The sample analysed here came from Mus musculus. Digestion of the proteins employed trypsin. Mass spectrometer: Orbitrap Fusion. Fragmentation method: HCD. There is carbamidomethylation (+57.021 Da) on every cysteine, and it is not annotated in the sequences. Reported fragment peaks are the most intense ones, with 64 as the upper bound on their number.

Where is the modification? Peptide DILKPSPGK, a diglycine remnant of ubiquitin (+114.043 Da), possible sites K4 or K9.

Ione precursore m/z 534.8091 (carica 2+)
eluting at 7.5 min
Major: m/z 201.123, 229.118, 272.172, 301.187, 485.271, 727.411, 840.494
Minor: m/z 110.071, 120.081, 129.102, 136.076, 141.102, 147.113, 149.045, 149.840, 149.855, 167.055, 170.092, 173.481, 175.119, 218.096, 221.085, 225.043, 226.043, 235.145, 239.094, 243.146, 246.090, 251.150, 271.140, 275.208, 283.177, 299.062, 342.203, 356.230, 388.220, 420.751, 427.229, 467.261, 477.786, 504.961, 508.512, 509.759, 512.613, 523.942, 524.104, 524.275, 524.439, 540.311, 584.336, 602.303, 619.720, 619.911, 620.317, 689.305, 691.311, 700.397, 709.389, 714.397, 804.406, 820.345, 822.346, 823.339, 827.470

The modified residue is K4: DILK[GG]PSPGK. Placement on K4 fits y1 at 147.113, y3 at 301.187 and y5 at 485.271; placement on K9 does not.

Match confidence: 0.90
What each peak is:
* 485.271 = y5
* 201.123 = a2
* 301.187 = y3
* 727.411 = y6
* 840.494 = y7
* 229.118 = b2
* 129.102 = y1-H2O
* 467.261 = y5-H2O
* 147.113 = y1
* 420.751 = y7^2
* 356.230 = internal LK[GG]
* 388.220 = y4
* 584.336 = b4
* 283.177 = y3-H2O
* 427.229 = internal K[GG]PS
* 342.203 = b3
* 540.311 = internal LK[GG]PS